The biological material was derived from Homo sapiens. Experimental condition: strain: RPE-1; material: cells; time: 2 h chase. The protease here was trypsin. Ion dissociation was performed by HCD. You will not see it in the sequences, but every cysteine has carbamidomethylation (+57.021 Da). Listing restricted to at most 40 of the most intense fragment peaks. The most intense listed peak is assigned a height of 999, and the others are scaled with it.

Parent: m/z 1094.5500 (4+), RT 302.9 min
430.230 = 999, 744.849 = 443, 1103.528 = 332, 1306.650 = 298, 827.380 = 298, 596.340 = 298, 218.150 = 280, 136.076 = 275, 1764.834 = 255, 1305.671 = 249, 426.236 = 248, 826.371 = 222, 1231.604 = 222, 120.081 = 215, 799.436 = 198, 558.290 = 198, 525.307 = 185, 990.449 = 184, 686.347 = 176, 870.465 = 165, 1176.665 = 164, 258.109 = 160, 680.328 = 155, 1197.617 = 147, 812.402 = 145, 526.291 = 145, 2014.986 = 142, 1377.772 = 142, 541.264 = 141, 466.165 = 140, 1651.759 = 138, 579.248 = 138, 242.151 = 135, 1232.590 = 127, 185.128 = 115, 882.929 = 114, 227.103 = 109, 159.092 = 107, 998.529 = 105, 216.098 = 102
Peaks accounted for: 218.15 [y2 +AK], 430.23 [y4 +PD], 558.29 [y5 +Q], 686.35 [y6 +Q], 799.44 [y7 +L], 870.47 [y8 +A], 998.53 [y9 +Q], 2014.99 [y17], 1305.67 [y23++], 827.38 [b7], 990.45 [b8 +Y], 1103.53 [b9 +L], 1231.60 [b10 +Q], 680.33 [b11++ +Q], 744.85 [b12++ +E], 1651.76 [b13 +Y], 826.37 [b13++], 1764.83 [b14 +L], 882.93 [b14++], 541.26 [y5-NH3], 185.13 [internal AL], 227.10 [internal PE], 242.15 [internal LQ], 258.11 [internal QE], 426.24 [internal PSLQ], 525.31 [internal PSLQV], 596.34 [internal PSLQVA], 120.08 [F immonium], 136.08 [Y immonium]
Best match: RGPECVQYLQQEYLPSLQVAPEIIQEFCQALQQPDAK as its M+1 isotope (90%)
Mods: only the fixed ones
Formula: C193H301N51O61S2
Theoretical neutral mass: 4373.1460 Da
Explained intensity: 80%
Backbone bonds with an ion: 16 of 36
From protein: Exportin-T (XPOT, O43592)
Taxon: Homo sapiens
Residues whose order the peaks leave open: R1-Q7, P15-A20, P21-C28, P34-D35, A36-K37